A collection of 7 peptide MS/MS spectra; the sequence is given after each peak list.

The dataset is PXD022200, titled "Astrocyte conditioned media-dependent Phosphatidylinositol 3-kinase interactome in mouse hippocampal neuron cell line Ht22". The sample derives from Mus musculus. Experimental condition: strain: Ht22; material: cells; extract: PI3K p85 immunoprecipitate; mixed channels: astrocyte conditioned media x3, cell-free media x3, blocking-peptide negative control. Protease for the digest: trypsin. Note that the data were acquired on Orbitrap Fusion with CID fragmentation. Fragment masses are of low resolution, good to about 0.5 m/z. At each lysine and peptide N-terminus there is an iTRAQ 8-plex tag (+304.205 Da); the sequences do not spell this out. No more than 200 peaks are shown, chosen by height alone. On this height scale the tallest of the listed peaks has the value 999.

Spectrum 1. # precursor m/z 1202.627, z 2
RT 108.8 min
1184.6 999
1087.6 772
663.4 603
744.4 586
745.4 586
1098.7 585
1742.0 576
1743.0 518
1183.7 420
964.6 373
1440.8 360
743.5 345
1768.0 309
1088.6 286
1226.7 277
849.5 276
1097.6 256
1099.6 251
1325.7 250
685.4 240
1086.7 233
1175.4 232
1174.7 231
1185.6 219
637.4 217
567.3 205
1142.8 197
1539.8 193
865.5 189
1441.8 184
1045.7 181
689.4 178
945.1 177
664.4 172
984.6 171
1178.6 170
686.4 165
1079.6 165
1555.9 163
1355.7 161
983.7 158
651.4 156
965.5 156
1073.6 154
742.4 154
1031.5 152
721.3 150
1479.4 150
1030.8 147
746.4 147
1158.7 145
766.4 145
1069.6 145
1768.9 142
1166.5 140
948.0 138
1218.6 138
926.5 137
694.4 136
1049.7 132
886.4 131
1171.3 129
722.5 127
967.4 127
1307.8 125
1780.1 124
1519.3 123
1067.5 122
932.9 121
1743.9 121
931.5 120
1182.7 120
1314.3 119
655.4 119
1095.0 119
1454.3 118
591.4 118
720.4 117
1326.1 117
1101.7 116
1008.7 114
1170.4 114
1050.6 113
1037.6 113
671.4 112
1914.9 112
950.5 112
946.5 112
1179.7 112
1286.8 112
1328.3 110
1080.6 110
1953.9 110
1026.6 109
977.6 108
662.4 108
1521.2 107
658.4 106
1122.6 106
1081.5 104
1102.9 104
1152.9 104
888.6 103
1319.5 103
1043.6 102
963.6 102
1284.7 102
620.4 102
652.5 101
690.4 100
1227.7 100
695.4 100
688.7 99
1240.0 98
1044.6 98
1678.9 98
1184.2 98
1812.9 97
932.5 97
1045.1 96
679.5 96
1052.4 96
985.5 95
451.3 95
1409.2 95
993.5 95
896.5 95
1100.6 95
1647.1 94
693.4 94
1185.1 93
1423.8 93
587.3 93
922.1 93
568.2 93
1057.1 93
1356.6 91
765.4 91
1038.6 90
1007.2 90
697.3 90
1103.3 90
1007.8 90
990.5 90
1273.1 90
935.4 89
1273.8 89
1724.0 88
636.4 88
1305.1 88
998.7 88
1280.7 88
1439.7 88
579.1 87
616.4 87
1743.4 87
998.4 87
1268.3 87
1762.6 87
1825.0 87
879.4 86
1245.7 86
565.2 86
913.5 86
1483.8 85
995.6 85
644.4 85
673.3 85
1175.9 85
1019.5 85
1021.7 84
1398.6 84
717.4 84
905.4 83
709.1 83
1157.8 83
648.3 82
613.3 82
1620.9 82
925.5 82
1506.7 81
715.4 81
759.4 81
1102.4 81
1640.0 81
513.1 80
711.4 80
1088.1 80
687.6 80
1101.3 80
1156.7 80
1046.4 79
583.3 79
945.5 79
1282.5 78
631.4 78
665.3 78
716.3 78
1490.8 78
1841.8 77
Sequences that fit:
1. SVGDGETVEFDVVEGEK - very high
Mods: only the fixed ones | Calculated mass: 2403.2267 Da | Cleavages seen: 13 of 16
What each peak is: b4 at 663.4, y13 at 1742.0, y13 M+1 at 1743.0, y6 at 964.6, b11 at 1440.8, b14 at 1768.0, y8 at 1226.7, b6 at 849.5, b10 at 1325.7, y3 at 637.4, b12 at 1539.8, y5 at 865.5, b11 M+1 at 1441.8, b4 M+1 at 664.4, b9 at 1178.6, y7 at 1079.6, y11 at 1555.9, y9 at 1355.7, y6 M+1 at 965.5, y4 at 766.4, b14 M+1 at 1768.9, b8 at 1049.7, b5 at 720.4, b7 at 950.5, b9 M+1 at 1179.7, y7 M+1 at 1080.6, b16 at 1953.9, y3-NH3 at 620.4, y8 M+1 at 1227.7, y1 at 451.3, y9 M+1 at 1356.6, b15 at 1825.0, b13-H2O at 1620.9

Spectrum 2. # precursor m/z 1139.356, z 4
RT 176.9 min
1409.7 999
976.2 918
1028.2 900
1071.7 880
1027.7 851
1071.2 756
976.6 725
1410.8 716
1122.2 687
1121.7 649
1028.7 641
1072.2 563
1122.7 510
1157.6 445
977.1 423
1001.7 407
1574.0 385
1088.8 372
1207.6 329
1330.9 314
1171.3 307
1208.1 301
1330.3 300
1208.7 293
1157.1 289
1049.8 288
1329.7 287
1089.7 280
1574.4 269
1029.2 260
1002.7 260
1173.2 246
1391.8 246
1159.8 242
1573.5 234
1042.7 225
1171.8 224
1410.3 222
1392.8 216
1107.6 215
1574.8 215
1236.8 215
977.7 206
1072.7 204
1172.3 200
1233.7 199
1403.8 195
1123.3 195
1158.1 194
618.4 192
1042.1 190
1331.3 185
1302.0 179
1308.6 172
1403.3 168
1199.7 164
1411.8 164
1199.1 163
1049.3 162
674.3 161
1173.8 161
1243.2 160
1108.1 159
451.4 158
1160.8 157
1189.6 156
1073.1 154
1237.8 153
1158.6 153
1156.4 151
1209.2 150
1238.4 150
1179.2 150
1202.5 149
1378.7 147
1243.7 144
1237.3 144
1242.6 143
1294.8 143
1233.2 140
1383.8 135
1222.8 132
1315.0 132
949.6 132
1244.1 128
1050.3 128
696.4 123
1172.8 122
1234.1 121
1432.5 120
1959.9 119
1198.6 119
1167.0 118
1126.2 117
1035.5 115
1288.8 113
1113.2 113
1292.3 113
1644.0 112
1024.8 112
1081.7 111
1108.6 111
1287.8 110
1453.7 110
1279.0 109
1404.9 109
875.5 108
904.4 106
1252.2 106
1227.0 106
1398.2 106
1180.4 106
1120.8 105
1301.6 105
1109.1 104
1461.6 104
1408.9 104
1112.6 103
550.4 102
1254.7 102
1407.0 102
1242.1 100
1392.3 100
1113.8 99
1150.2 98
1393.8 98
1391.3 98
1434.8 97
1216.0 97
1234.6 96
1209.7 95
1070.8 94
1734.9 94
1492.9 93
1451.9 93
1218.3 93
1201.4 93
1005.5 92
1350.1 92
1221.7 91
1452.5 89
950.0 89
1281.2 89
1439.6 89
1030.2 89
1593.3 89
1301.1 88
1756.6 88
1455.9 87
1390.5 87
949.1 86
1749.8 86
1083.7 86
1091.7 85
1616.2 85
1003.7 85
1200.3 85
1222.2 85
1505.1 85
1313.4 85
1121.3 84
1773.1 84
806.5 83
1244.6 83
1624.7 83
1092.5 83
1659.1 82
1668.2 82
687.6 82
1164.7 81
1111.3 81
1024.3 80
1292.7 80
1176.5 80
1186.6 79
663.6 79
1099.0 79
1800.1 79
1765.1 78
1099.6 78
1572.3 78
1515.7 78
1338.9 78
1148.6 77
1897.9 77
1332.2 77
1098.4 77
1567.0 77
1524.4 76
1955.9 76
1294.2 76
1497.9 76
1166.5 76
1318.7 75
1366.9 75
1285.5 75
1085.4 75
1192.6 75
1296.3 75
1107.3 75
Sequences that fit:
1. SLLSTGDENSTPGDAFGEMVTSPLTQLTLQASPLQIVK - high
Mods: only the fixed ones | Calculated mass: 4553.4036 Da | Cleavages seen: 20 of 37
What each peak is: b11 at 1409.7, y16²⁺ at 1027.7, y17²⁺ at 1071.2, y18²⁺ at 1121.7, y6 at 1001.7, y7 at 1088.8, b21²⁺ at 1207.6, y19²⁺ at 1171.3, b20²⁺ at 1157.1, y22²⁺ at 1329.7, y7 M+1 at 1089.7, y6 M+1 at 1002.7, b11-H2O at 1391.8, y8 at 1159.8, y27²⁺ at 1573.5, b8 or b19²⁺ at 1107.6, y20²⁺ at 1236.8, b3 at 618.4, b10 at 1308.6, y23²⁺ at 1403.3, y1 at 451.4, y8 M+1 at 1160.8, y9 at 1287.8, y21²⁺ at 1301.6, y2 at 550.4, b9 at 1221.7, b15 at 1749.8, b5 at 806.5, y3 at 663.6

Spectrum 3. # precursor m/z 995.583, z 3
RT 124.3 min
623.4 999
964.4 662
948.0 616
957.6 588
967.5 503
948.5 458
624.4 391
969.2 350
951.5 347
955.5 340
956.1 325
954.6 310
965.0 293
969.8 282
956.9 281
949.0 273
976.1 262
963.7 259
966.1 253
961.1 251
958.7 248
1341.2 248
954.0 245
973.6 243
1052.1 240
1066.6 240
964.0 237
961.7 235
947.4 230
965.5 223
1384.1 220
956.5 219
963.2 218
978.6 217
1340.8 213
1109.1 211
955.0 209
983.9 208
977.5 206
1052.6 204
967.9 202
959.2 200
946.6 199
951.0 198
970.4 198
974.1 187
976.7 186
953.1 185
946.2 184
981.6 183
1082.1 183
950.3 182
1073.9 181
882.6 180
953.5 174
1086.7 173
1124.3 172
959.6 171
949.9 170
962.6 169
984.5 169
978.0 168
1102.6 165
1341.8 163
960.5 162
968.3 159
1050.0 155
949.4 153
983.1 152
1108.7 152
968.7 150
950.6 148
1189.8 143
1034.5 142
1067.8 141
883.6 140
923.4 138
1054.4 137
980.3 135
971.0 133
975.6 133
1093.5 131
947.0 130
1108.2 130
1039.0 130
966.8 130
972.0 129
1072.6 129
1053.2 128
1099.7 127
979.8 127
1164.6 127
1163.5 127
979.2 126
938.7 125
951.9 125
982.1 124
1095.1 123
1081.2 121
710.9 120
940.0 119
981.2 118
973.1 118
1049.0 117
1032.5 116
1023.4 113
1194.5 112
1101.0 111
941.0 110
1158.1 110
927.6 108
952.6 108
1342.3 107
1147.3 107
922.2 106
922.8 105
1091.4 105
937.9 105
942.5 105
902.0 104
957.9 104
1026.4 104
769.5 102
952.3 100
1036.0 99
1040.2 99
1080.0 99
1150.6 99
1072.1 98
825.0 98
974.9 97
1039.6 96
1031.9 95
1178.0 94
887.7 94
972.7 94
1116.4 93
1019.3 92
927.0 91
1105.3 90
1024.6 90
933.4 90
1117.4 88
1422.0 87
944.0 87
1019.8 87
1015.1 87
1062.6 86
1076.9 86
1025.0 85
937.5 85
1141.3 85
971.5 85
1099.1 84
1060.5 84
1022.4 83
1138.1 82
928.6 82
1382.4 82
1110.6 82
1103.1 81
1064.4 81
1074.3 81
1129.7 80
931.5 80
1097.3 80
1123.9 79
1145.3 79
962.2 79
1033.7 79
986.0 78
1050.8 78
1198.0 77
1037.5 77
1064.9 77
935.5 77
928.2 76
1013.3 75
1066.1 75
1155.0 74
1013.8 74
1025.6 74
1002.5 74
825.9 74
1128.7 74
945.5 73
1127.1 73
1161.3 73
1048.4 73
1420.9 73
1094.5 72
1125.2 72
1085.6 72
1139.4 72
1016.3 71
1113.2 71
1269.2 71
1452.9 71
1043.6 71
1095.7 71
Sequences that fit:
1. KTGQLFHIDFGHILGNFK - high
Mods: only the fixed ones | Calculated mass: 2983.7164 Da | Cleavages seen: 5 of 17
What each peak is: y5 at 882.6, y8 at 1189.8, y4 at 769.5, y16²⁺ at 1074.3, b7 at 1420.9

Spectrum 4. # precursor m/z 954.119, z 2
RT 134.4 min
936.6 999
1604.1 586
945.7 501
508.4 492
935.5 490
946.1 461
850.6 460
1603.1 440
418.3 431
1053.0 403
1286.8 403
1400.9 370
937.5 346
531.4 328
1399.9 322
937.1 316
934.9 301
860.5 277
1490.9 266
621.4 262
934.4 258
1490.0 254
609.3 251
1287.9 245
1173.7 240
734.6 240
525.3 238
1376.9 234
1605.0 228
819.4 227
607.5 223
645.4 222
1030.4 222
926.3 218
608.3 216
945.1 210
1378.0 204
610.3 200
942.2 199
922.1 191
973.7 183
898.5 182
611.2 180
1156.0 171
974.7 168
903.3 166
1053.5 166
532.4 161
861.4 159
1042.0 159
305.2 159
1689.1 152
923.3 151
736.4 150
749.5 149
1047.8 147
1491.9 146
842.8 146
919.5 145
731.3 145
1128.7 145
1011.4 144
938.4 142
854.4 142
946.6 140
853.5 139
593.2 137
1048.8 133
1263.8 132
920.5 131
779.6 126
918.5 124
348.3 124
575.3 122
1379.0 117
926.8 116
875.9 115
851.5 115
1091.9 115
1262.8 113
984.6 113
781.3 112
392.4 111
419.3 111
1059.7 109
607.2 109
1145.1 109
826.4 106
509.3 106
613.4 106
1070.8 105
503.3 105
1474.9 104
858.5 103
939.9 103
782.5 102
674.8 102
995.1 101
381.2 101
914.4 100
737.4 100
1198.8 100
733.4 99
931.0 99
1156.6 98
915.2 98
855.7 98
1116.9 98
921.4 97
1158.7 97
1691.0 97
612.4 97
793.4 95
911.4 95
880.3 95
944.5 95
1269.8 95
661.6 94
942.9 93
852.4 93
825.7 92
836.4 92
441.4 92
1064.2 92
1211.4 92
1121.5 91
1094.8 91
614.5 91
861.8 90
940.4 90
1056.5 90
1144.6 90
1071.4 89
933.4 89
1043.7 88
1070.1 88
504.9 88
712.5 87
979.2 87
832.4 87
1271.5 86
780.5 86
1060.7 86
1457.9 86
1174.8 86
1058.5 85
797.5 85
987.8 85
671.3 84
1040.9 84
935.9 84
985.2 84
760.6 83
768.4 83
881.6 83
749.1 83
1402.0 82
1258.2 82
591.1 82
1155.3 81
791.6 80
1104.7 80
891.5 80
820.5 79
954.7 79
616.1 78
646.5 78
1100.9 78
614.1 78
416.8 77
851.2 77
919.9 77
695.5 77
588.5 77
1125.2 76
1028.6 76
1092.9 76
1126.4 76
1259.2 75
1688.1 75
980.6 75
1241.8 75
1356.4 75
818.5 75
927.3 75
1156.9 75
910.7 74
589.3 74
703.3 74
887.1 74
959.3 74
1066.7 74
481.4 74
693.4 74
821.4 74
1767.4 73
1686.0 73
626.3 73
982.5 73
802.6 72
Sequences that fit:
1. LINSQISLLIGK - very high
Mods: only the fixed ones | Calculated mass: 1906.2077 Da | Cleavages seen: 9 of 11
What each peak is: y2 at 508.4, b1 at 418.3, b9 at 1286.8, b2 at 531.4, b10 at 1399.9, y6 at 934.9, b5 at 860.5, y11 M+1 at 1490.9, y3 at 621.4, y11 at 1490.0, b9 M+1 at 1287.9, b8 at 1173.7, y4 at 734.6, y10 at 1376.9, b3 at 645.4, precursor-H2O²⁺ at 945.1, y10 M+1 at 1378.0, b6 at 973.7, b5 M+1 at 861.4, y7 at 1047.8, y9 at 1262.8, b1 M+1 at 419.3, y2 M+1 at 509.3, a2 at 503.3, y8-NH3 at 1158.7, b9-NH3 at 1269.8, b8 M+1 at 1174.8, b3 M+1 at 646.5, y8²⁺ at 588.5

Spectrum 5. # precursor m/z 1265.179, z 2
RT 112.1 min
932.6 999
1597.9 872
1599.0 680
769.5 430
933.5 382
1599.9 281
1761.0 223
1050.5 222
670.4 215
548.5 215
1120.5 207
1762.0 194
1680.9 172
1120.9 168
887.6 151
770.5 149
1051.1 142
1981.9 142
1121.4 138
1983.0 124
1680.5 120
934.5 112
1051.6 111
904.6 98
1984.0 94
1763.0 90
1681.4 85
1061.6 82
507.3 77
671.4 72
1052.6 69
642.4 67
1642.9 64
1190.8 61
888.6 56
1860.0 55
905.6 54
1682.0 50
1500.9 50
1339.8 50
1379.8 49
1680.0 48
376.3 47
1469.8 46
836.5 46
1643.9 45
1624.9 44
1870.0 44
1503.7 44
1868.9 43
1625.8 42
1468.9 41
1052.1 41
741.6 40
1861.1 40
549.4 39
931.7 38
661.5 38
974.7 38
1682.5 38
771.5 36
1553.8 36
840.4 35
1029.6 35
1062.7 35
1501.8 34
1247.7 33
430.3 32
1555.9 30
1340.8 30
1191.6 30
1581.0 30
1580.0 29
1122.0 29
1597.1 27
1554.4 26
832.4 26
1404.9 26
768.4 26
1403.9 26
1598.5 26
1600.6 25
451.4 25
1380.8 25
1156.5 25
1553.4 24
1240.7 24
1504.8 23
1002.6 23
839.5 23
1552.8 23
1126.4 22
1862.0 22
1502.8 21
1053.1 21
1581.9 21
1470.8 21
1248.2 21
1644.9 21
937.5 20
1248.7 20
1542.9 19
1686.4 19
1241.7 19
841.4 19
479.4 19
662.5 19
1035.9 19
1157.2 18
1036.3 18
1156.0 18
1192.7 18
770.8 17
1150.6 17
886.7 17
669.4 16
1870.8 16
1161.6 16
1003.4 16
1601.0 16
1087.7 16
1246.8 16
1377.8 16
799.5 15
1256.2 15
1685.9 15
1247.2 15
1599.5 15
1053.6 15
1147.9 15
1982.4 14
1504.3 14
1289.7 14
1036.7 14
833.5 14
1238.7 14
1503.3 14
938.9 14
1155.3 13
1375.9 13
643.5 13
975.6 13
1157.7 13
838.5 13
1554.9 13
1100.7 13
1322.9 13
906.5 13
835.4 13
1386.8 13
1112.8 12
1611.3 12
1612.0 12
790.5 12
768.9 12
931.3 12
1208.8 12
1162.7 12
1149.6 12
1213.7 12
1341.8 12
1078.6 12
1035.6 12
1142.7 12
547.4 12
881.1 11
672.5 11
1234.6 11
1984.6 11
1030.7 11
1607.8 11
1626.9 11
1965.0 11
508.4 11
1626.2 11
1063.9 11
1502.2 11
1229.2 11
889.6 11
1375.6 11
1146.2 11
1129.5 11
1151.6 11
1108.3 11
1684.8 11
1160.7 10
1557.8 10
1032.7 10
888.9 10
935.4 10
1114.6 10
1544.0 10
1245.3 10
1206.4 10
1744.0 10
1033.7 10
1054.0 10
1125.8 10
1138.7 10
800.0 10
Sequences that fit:
1. AMYVYPPNVESSPELPK - very high
Mods: only the fixed ones | Calculated mass: 2528.3446 Da | Cleavages seen: 15 of 16
What each peak is: b5 at 932.6, y12 at 1597.9, b4 at 769.5, b5 M+1 at 933.5, y13 at 1761.0, b3 at 670.4, y2 at 548.5, y13 M+1 at 1762.0, y5 at 887.6, b4 M+1 at 770.5, b15 at 1981.9, a5 at 904.6, y7 at 1061.6, b2 at 507.3, b3 M+1 at 671.4, a3 at 642.4, b12 at 1642.9, y8 at 1190.8, y5 M+1 at 888.6, y14 at 1860.0, y11 at 1500.9, b9 at 1339.8, b1 at 376.3, b10 M+1 at 1469.8, b12 M+1 at 1643.9, b12-H2O at 1624.9, b14 M+1 at 1870.0, b14 at 1868.9, b10 at 1468.9, a4 at 741.6, y14 M+1 at 1861.1, y2 M+1 at 549.4, y3 at 661.5, y6 at 974.7, b6 at 1029.6, y7 M+1 at 1062.7, y11 M+1 at 1501.8, b11 at 1555.9, b9 M+1 at 1340.8, y8 M+1 at 1191.6, y10 M+1 at 1404.9, y10 at 1403.9, y1 at 451.4, b8 at 1240.7, b8 M+1 at 1241.7, y3 M+1 at 662.5, y6 M+1 at 975.6, b6 M+1 at 1030.7, b2 M+1 at 508.4

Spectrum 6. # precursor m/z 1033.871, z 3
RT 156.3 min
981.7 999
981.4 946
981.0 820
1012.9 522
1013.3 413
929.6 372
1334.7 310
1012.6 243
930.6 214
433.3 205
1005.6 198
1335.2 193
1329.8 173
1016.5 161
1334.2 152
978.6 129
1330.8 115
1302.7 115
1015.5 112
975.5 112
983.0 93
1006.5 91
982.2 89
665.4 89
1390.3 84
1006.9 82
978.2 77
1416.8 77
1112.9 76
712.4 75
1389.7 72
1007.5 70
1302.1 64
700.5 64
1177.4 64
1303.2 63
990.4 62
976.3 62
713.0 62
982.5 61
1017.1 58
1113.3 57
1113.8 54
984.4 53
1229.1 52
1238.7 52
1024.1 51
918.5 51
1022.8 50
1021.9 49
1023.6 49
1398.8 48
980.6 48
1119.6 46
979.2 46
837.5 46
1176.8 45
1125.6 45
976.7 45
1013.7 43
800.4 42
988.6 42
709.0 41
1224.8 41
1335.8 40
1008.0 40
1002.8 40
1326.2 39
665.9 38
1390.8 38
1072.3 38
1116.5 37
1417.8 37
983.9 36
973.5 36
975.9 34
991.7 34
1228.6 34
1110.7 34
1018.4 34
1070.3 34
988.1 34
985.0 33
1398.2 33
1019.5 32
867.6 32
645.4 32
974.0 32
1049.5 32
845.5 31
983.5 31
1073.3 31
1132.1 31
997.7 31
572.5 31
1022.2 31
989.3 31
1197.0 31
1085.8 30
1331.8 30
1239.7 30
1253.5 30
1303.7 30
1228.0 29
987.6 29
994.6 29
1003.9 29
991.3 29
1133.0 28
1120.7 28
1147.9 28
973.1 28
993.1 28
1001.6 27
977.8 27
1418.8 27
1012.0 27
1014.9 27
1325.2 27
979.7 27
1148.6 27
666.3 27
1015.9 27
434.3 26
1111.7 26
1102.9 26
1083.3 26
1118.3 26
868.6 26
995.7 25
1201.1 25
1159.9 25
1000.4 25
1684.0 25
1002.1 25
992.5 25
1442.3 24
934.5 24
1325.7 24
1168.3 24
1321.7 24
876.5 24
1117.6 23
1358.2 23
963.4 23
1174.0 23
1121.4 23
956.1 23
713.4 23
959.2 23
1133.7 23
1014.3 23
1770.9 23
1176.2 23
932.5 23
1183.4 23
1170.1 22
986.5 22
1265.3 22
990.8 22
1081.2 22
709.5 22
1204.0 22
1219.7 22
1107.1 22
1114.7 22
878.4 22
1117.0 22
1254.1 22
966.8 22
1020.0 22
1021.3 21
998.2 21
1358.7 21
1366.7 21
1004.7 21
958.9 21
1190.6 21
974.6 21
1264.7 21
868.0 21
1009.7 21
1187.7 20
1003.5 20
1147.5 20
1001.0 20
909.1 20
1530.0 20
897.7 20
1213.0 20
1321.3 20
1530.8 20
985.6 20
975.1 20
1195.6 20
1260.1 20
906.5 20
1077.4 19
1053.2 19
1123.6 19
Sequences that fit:
1. QPDFM[+15.9949]DALQGFLSPLNPAHQLGNLR - high
Mods: oxidation on M5 | Calculated mass: 3098.5914 Da | Cleavages seen: 12 of 24
What each peak is: b1 at 433.3, y9 at 1005.6, y12 at 1329.8, y24²⁺ at 1334.2, y12 M+1 at 1330.8, y9 M+1 at 1006.5, y12²⁺ at 665.4, y13 at 1416.8, b8 at 1238.7, y10 at 1119.6, y7 at 837.5, b7 at 1125.6, y13 M+1 at 1417.8, b3 at 645.4, y5 at 572.5, b8 M+1 at 1239.7, y10 M+1 at 1120.7, b1 M+1 at 434.3, b12 at 1684.0, b13 at 1770.9, b9 at 1366.7, y14 at 1530.0

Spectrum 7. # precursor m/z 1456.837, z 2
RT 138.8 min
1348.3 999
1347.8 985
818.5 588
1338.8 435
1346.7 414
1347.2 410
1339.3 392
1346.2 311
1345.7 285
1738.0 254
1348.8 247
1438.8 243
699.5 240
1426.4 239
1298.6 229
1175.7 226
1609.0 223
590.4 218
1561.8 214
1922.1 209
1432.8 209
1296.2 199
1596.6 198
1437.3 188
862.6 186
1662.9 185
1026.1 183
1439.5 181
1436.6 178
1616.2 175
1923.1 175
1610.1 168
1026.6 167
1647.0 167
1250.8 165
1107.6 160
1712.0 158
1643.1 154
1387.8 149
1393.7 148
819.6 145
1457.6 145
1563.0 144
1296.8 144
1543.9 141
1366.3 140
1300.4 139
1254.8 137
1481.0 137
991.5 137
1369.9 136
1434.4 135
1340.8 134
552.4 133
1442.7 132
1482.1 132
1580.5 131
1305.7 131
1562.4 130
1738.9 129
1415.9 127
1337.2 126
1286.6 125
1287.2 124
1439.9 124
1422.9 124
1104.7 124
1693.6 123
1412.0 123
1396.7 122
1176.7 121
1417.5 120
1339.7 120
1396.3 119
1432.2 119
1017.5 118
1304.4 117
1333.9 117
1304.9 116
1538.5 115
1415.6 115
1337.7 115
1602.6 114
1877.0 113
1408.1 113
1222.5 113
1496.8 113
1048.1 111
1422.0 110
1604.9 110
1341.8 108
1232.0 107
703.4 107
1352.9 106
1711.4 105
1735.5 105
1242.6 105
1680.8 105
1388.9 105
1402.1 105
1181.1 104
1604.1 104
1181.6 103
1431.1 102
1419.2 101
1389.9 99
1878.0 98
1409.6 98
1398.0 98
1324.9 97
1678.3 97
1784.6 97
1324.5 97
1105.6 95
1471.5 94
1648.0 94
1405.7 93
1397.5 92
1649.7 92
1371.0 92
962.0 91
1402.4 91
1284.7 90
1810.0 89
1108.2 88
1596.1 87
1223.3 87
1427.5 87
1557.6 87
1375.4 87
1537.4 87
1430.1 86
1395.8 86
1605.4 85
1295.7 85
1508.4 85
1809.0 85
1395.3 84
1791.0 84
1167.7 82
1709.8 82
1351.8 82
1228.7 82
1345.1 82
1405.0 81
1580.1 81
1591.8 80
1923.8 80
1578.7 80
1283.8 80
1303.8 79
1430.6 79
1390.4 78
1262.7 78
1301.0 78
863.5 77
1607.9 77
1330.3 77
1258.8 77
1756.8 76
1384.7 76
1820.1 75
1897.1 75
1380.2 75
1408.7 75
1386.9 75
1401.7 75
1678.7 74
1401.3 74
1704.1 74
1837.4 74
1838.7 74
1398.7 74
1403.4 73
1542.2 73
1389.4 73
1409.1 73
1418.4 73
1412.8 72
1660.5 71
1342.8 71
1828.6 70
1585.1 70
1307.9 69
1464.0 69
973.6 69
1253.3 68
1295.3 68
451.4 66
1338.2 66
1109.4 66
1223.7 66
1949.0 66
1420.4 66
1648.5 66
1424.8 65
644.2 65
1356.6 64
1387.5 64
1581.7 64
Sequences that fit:
1. TLALDKTEQEALEYFTK - high
Mods: only the fixed ones | Calculated mass: 2911.6311 Da | Cleavages seen: 13 of 16
What each peak is: b5 at 818.5, b10 at 1738.0, y3 at 699.5, y7 at 1175.7, b9 at 1609.0, b3 at 590.4, y10 at 1561.8, b12 at 1922.1, y9 at 1432.8, y4 at 862.6, y11 at 1662.9, b12 M+1 at 1923.1, b9 M+1 at 1610.1, b6 at 1250.8, b5 M+1 at 819.6, y10-H2O at 1543.9, b8 at 1481.0, y5 at 991.5, y2 at 552.4, b8 M+1 at 1482.1, b10 M+1 at 1738.9, y6 at 1104.7, y7 M+1 at 1176.7, b7-H2O at 1333.9, y8 at 1304.9, y6 M+1 at 1105.6, b11 M+1 at 1810.0, b11 at 1809.0, b11-H2O at 1791.0, b7 at 1351.8, y4 M+1 at 863.5, b8-NH3 at 1464.0, y5-H2O at 973.6, y1 at 451.4